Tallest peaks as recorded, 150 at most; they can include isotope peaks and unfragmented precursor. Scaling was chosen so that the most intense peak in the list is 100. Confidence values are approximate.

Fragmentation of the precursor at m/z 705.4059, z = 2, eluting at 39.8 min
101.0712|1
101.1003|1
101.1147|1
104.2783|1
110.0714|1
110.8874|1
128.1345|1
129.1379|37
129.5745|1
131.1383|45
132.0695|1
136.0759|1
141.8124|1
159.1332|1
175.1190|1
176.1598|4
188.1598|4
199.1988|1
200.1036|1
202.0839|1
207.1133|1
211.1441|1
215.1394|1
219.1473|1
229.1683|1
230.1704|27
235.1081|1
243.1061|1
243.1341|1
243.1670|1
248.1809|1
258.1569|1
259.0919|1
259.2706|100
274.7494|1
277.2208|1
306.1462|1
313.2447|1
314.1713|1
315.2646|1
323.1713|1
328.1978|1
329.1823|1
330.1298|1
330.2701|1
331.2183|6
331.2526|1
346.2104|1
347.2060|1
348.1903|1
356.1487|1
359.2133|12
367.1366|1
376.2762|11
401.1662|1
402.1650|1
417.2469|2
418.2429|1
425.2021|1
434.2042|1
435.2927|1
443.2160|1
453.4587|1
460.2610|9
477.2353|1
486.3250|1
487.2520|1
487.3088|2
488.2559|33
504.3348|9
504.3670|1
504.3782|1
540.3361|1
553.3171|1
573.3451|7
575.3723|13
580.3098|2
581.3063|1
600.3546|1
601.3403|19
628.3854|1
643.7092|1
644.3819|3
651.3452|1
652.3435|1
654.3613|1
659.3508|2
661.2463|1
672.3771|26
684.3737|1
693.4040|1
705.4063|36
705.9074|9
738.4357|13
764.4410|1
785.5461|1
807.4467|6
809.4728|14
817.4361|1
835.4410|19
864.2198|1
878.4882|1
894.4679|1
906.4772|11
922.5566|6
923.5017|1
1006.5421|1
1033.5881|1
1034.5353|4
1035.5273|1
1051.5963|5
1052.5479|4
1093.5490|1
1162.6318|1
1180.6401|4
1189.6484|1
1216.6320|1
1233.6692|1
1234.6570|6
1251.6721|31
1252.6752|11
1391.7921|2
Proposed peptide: [TMT6plex]-EEIAYAQK[TMT6plex]
Estimated probability: 99%
Mods: a TMT 6/10/11-plex tag on the N-terminus and a TMT 6/10/11-plex tag on K8
Molecular formula: C58[13C]8H106N12[15N]2O19
Precursor mass error: +0.3 ppm
Share of listed intensity explained: 65%
Bonds covered: 7 of 7
From protein: RNA polymerase sigma factor SigA (sigA, P06224)
Position in protein: 119-126
Taxon: Bacillus subtilis
Measured neutral mass: 1408.797 Da
Order not shown by the fragments: none
Peak annotations: 376.2762 (y1), 504.3348 (y2), 575.3723 (y3), 738.4357 (y4), 809.4728 (y5), 922.5566 (y6), 1051.5963 (y7), 359.2133 (b1), 488.2559 (b2), 601.3403 (b3), 672.3771 (b4), 835.4410 (b5), 906.4772 (b6), 1034.5353 (b7), 486.3250 (y2-H2O), 487.3088 (y2-NH3), 1033.5881 (y7-H2O), 654.3613 (b4-H2O), 817.4361 (b5-H2O), 331.2183 (a1), 460.2610 (a2), 573.3451 (a3), 644.3819 (a4), 807.4467 (a5), 878.4882 (a6), 1006.5421 (a7), 705.4063 (parent++), 200.1036 (internal-AQ), 207.1133 (internal-AY-CO), 215.1394 (internal-EI-CO), 235.1081 (internal-AY), 243.1341 (internal-EI), 306.1462 (internal-AYA), 314.1713 (internal-EIA), 348.1903 (internal-IAY), 434.2042 (internal-AYAQ), 477.2353 (internal-EIAY), 101.0712 (Imm-Q), 136.0759 (Imm-Y), 230.1704 (whole tag), 128.1345 (tag reporter), 129.1379 (tag reporter), 131.1383 (tag reporter), 705.9074 (parent++ isotope)

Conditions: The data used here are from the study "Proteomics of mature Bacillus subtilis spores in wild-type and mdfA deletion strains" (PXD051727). Sampled organism(s): Bacillus subtilis PY79. Conditions of this sample: strain: PY79; material: mature spores; extract: high pH reversed-phase peptide fraction; fraction: 2. Cleavage enzyme: trypsin. Instrument of acquisition: Orbitrap Fusion.